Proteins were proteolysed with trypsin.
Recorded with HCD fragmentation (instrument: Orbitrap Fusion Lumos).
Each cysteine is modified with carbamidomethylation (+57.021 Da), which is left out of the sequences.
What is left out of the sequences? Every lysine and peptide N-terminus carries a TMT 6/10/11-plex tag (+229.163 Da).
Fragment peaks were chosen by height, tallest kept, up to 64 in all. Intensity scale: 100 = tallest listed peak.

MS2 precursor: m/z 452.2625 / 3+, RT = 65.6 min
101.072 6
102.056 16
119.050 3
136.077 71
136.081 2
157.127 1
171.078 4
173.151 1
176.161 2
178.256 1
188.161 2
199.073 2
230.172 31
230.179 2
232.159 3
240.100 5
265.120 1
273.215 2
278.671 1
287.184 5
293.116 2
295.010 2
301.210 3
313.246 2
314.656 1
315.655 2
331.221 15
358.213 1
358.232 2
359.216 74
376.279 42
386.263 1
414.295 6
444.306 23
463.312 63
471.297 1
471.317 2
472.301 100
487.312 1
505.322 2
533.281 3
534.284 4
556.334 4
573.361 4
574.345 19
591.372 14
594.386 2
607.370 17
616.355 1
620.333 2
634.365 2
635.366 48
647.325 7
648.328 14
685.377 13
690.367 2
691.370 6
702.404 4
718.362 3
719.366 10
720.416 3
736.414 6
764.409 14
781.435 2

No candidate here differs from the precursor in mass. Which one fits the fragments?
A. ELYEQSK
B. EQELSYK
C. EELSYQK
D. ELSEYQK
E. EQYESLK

A fits best. b and y ion matches: 9 for A, 2 for B, 2 for C, 3 for D and 2 for E.

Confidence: 99%
Annotated peaks: 472.301 b2 | 359.216 b1 | 136.077 imm. Y | 463.312 y2 | 635.366 b3 | 376.279 y1 | 230.172 tag ion | 444.306 a2 | 574.345 y3-NH3 | 607.370 a3 | 102.056 imm. E | 331.221 a1 | 591.372 y3 | 764.409 b4 | 736.414 a4 | 101.072 imm. Q | 287.184 y3-H2O 2+ | 702.404 y4-H2O | 573.361 y3-H2O | 232.159 y2 2+ | 720.416 y4 | 293.116 internal-YE | 265.120 internal-YE-CO